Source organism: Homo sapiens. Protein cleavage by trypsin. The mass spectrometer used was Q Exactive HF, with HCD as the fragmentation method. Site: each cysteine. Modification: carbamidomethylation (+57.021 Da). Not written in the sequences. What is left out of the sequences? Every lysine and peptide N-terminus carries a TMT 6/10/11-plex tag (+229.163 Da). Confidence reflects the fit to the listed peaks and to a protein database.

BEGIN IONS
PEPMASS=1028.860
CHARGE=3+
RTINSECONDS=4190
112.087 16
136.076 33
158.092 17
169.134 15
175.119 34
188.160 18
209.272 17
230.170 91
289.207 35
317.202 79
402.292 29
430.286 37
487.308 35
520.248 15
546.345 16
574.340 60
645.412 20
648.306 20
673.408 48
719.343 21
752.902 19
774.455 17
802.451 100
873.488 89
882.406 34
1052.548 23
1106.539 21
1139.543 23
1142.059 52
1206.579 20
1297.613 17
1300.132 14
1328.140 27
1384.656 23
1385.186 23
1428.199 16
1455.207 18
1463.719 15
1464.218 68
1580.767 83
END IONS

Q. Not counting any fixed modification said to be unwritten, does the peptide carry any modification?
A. Yes - deamidation on Q6.

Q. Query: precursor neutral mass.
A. 3083.558 Da, which is the difference m/z − 1.00728 multiplied by 3.

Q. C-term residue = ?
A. R = arginine.

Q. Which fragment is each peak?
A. 175.119 = y1 +R, 520.248 = y6, 648.306 = y8 +GA, 719.343 = y9 +A, 882.406 = y10 +Y, 1139.543 = y13 +ASV, 1297.613 = y15 +SA, 1384.656 = y16 +S, 1580.767 = y18 +PV, 1106.539 = y24^2, 1142.059 = y25^2 +A, 1206.579 = y26^2 +Q(deam), 1328.140 = y29^2 +GSV, 317.202 = b1 +S, 430.286 = b2 +L, 487.308 = b3 +G, 574.340 = b4 +S, 673.408 = b5 +V, 802.451 = b6 +Q(deam), 873.488 = b7 +A, 752.902 = b13^2, 1052.548 = b20^2, 158.092 = y1-NH3, 289.207 = a1, 402.292 = a2, 546.345 = a4, 645.412 = a5, 774.455 = a6, 112.087 = imm R-NH3, 136.076 = imm Y, 230.170 = cleaved tag

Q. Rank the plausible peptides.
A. SLGSVQ(deam)APSYGARPVSSAASVYAGAGGSGSR
ID confidence: very high